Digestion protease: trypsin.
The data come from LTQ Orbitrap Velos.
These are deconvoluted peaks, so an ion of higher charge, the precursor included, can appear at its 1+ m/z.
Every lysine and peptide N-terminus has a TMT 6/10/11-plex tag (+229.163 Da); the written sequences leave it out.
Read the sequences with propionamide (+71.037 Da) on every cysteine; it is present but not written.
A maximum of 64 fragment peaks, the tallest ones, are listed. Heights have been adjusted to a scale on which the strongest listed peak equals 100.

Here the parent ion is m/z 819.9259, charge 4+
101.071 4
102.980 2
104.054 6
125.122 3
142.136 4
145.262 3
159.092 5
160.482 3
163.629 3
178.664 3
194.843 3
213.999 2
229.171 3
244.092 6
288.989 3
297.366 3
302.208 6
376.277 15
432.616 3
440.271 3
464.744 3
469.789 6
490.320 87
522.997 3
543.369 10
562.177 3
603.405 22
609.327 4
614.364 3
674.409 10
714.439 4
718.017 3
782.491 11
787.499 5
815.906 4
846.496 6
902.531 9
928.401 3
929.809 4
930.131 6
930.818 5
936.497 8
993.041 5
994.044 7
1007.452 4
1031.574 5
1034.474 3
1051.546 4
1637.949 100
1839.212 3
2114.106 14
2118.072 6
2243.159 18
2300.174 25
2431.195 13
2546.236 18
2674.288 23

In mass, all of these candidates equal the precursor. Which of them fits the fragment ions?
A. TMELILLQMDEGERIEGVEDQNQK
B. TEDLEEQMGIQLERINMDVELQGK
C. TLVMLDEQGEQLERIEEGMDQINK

Best fit: C

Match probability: 99%
Peak labels: y1 = 376.277 | y2 = 490.320 | y3 = 603.405 | y3^2 = 302.208 | y5 = 846.496 | y16 = 2118.072 | b3 = 543.369 | b4 = 674.409 | b5 = 787.499 | b6 = 902.531 | b7 = 1031.574 | b14^2 = 936.497 | b15^2 = 993.041 | b16 = 2114.106 | b17 = 2243.159 | b18 = 2300.174 | b19 = 2431.195 | b20 = 2546.236 | b21 = 2674.288 | y4-NH3 = 714.439 | int(DQ) = 244.092 | imm Q = 101.071 | imm M = 104.054